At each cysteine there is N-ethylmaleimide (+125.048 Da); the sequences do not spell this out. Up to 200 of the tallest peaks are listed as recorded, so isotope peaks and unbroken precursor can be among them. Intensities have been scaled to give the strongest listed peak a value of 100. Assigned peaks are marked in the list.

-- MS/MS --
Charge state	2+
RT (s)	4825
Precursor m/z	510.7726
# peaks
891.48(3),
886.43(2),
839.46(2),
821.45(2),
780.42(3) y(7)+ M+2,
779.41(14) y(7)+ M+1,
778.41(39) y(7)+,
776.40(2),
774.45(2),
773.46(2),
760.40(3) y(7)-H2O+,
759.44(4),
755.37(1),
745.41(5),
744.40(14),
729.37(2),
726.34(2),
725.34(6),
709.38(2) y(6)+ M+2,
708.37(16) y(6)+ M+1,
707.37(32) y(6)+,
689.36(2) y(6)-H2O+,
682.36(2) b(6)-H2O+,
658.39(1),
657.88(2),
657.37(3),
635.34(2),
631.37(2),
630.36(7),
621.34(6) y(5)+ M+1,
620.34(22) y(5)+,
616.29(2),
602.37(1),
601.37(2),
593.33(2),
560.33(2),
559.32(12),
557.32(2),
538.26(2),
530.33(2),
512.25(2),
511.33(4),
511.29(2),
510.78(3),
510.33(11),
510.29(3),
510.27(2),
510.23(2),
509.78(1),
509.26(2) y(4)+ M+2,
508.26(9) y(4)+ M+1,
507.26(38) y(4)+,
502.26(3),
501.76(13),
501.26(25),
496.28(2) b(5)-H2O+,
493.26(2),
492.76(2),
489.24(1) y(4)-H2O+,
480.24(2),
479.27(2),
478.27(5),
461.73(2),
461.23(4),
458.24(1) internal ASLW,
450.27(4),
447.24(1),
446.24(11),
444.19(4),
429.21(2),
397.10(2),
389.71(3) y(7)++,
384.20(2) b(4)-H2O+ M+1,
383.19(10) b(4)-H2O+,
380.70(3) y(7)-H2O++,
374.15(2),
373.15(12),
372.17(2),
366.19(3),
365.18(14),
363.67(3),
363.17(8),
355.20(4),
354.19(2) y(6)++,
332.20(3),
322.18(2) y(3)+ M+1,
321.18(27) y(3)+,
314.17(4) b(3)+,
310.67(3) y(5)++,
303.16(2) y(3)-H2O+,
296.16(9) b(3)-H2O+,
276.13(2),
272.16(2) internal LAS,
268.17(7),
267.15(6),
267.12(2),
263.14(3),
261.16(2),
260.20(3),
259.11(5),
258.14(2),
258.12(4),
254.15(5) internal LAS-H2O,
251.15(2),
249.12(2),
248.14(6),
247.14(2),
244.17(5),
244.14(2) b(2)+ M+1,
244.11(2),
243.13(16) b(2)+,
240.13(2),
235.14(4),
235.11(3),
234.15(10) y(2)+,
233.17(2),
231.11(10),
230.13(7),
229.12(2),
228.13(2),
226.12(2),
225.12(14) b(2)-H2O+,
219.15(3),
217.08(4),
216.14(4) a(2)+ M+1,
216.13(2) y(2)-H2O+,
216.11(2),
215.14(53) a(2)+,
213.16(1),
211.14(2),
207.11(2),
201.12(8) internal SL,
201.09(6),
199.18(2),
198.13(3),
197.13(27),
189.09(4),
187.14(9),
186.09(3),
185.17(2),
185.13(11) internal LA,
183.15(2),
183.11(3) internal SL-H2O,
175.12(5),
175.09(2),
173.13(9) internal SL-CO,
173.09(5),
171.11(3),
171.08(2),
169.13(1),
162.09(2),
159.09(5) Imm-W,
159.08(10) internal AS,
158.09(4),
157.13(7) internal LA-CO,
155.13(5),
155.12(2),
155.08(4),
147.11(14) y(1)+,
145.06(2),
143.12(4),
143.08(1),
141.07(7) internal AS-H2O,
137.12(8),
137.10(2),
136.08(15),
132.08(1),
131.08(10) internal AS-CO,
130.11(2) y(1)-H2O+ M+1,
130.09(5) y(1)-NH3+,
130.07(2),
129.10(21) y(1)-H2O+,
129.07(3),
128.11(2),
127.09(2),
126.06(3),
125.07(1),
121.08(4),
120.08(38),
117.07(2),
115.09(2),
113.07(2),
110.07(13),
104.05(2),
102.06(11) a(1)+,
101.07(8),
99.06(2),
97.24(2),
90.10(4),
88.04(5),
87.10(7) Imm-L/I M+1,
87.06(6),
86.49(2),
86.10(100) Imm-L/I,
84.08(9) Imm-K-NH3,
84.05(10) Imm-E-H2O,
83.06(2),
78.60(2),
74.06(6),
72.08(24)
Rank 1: ELASLWSSK (0.99)
Modifications: none | Formula: C46H73N11O15 | Calculated monoisotopic mass: 1019.5288 Da | Share of listed intensity explained: 50% | Bond coverage: 7 of 8 | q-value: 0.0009 | Observed mass: 1019.531 Da

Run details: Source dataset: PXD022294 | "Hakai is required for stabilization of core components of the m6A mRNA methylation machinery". Species sampled: Drosophila melanogaster. Digestion protease: trypsin. These are HCD spectra acquired on Q Exactive Plus.